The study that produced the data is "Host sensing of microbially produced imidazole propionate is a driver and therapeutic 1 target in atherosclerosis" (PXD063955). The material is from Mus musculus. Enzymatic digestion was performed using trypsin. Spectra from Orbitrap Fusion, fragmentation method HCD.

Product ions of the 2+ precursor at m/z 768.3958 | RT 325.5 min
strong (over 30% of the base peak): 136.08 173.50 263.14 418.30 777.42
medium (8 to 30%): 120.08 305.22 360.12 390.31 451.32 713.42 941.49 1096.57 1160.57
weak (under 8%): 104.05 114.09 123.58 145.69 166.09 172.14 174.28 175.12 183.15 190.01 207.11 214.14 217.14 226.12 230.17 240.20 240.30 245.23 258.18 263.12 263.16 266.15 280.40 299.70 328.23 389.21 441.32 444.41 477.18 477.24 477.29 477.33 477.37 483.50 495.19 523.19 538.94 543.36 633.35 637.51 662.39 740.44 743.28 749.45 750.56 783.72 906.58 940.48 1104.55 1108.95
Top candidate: [TMTpro]-LPM[Oxidation]DYYGIPF
Estimated probability: 95%
Mods: a TMTpro tag on the N-terminus and oxidation on M3; Chemical formula: C68[13C]7H107N11[15N]2O19S; Backbone bonds with an ion: 7 of 9; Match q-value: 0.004; From protein: Ubiquitin-associated protein 2 (Ubap2, Q91VX2); Location: 849-858; Protein's organism: Mus musculus; Cleavage: one end was not made by the enzyme; Order not shown by the fragments: P2-M3, Y6-G7
Ions assigned: 166.09 y1 +F, 263.14 y2 +P, 418.30 b1 +[TMTpro]-L, 662.39 b3 +PM[Oxidation], 777.42 b4 +D, 940.48 b5 +Y, 1160.57 b7 +YG, 713.42 b4-CH4SO, 1096.57 b7-CH4SO, 390.31 a1, 360.12 internal PM[Oxidation]D, 523.19 internal PM[Oxidation]DY, 104.05 immonium M, 120.08 immonium F, 136.08 immonium Y, 305.22 whole tag